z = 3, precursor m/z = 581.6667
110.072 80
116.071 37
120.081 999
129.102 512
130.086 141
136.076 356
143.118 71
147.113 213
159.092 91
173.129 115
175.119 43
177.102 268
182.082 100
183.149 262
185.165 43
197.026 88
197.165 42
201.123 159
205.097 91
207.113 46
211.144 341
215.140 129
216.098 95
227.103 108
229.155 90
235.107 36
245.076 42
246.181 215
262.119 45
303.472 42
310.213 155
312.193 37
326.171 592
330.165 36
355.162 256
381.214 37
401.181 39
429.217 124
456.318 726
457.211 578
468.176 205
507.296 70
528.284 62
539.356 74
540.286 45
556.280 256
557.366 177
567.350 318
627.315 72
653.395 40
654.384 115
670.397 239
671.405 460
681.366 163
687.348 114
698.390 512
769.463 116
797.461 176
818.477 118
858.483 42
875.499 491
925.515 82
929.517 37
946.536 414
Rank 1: KIPLDMVAGFNTPLVK - 99%
PTMs: none; Calculated mass: 1741.9801 Da; Precursor error: -1.0 ppm; Matched intensity: 78%; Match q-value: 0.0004; Protein: BPI fold-containing family B member 1 (BPIFB1, Q8TDL5); Location: 111-126; Peptide ends: one end was not made by the enzyme; Order not shown by the fragments: K1-D5, P13-L14
Interpreted peaks:
120.081  immonium F
129.102  y1-H2O
130.086  y1-NH3
147.113  y1
177.102  int(GF-CO)
183.149  int(IP-CO)
205.097  int(GF)
211.144  int(IP)
216.098  int(NT)
229.155  y2-NH3
246.181  y2
262.119  int(FN)
310.213  int(PLV)
312.193  int(TPL)
326.171  int(PLD)
456.318  y4
457.211  int(PLDM)
528.284  b10-NH3 2+
539.356  y5-H2O
556.280  int(PLDMV)
557.366  y5
567.350  b5
627.315  int(PLDMVA)
653.395  y6-H2O
654.384  y6-NH3
670.397  a6
671.405  y6
681.366  b6-NH3
698.390  b6
769.463  a7
797.461  b7
818.477  y7
875.499  y8
925.515  b9
929.517  y9-NH3
946.536  y9

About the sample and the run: This sample is of Homo sapiens origin. Conditions of this sample: material: sputum. For digestion, trypsin was used. Mass spectrometer used: Q Exactive HF.